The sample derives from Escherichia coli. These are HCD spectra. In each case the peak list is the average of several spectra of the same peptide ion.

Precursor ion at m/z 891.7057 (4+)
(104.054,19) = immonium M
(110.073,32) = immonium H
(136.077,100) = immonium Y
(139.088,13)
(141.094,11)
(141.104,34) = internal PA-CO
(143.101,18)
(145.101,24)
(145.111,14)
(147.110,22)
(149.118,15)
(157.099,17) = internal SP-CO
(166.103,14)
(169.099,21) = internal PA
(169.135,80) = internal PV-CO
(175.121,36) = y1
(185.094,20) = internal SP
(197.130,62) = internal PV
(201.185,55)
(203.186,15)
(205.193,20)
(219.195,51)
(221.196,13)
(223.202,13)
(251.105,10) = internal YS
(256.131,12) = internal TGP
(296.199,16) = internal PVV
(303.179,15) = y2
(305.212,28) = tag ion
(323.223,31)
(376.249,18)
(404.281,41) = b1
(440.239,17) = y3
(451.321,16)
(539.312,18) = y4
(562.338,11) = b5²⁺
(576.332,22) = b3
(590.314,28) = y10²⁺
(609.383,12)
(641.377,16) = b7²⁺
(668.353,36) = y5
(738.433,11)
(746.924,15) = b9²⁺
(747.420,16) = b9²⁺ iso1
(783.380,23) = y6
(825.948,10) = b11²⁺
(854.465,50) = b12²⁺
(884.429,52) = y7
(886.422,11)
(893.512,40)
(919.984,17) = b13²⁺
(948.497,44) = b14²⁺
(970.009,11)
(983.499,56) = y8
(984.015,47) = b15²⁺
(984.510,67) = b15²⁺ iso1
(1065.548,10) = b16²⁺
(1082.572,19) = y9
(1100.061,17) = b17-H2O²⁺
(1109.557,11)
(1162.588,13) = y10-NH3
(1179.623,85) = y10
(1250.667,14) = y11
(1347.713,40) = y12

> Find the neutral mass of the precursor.
Mass (neutral) 3562.794 Da, computed as (m/z − 1.00728) × 4.

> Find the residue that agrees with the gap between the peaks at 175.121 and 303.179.
Here the gap is 128.058, a match for glutamine (Q) with its residue mass of 128.059.

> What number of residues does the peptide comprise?
A total of 29 residues.

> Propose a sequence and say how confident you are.
[+304.2054]-VGDK[+304.2054]DTGPNTGGMGAYSPAPVVTDEVHQR, high

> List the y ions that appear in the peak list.
y1, y2, y3, y4, y5, y6, y7, y8, y9, y10, y11 and y12.

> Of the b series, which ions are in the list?
b1, b3, b5, b7, b9, b11, b12, b13, b14, b15 and b16.

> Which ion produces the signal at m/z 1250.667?
Assignment for m/z 1250.667: y11, i.e. the last 11 residues (APVVTDEVHQR), charge 1+.